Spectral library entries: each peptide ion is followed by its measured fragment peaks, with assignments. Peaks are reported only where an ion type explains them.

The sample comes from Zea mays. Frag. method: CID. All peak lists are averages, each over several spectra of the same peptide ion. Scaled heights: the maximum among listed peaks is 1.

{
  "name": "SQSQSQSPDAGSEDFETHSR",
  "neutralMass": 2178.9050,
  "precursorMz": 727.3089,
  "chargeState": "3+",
  "msms": {"303.126": [0.142, "b3"], "413.173": [0.243, "b4-18"], "501.185": [0.130, "b5-17"], "618.259": [0.136, "y11^2+"], "629.252": [0.151, "b6-17"], "629.289": [0.263, "y5"], "655.602": [0.245, "y18^3+"], "721.296": [0.537, "precursor-18^3+"], "721.623": [0.780, "precursor-17^3+"], "724.295": [0.926, "y13^2+"], "733.310": [0.295, "b7"], "767.813": [1.000, "y14^2+"], "776.355": [0.122, "y6"], "822.836": [0.207, "y15-18^2+"], "831.832": [0.284, "y15^2+"], "866.344": [0.153, "y16-18^2+"], "875.359": [0.897, "y16^2+"], "927.373": [0.213, "b9-18"], "939.382": [0.321, "y17^2+"], "939.891": [0.568, "y17^2+ iso1"], "982.898": [0.924, "y18^2+"], "999.398": [0.112, "b10-17"], "1164.471": [0.342, "y10"]}
}
Reliability: near certain

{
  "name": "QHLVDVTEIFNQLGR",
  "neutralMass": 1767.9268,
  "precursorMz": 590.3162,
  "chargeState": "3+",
  "msms": {"285.652": [0.179, "y5-17^2+"], "361.201": [0.124, "b3-18"], "424.239": [0.175, "y7^2+"], "456.243": [0.084, "y4-17"], "473.276": [0.352, "y4"], "570.288": [0.124, "y5-17"], "576.271": [0.283, "b5-17"], "587.317": [0.521, "y5"], "593.299": [0.335, "b5"], "692.358": [0.557, "b6"], "717.369": [0.218, "y6-17"], "734.380": [0.515, "y6"], "775.400": [0.122, "b7-18"], "793.428": [0.458, "b7"], "830.450": [0.108, "y7-17"], "904.432": [0.348, "b8-18"], "922.448": [1.000, "b8"], "1035.531": [0.109, "b9"]}
}
Reliability: near certain

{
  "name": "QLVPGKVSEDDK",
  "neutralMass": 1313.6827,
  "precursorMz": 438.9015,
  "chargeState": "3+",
  "msms": {"214.153": [0.098, "a2"], "224.138": [0.111, "b2-18"], "242.150": [0.090, "b2"], "262.137": [0.236, "y2"], "283.176": [0.086, "int. PGK"], "323.210": [0.104, "b3-18"], "325.496": [0.067, "y9^3+"], "377.165": [0.138, "y3"], "432.898": [0.422, "precursor-18^3+"], "487.743": [1.000, "y9^2+"], "537.281": [0.077, "y10^2+"], "593.241": [0.321, "y5"], "692.311": [0.123, "y6"], "877.425": [0.123, "y8"], "974.480": [0.079, "y9"]}
}
Reliability: near certain